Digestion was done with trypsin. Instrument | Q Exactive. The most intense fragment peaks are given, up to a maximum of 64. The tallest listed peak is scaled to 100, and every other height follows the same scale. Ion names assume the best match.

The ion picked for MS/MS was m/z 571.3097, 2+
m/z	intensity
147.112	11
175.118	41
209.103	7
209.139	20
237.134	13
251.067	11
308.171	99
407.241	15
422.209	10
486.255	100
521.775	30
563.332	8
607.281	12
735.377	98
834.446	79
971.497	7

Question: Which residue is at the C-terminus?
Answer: K, lysine.

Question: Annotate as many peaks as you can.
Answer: 147.112 (y1 +K), 563.332 (y4 +RPY), 834.446 (y7 +VGD), 971.497 (y8 +H), 486.255 (y8(2+)), 521.775 (y9(2+) +A), 308.171 (b3 +VAH), 407.241 (b4 +V), 735.377 (b7 +GDR), 209.103 (int(AH)), 209.139 (int(HV-CO)), 237.134 (int(HV))

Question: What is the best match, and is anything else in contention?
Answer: VAHVGDRPYK, confident

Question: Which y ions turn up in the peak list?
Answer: y1, y4, y7, y8 and y9.

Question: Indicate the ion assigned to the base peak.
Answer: At m/z 486.255: y8(2+), corresponding to the last 8 residues (HVGDRPYK), charge 2+.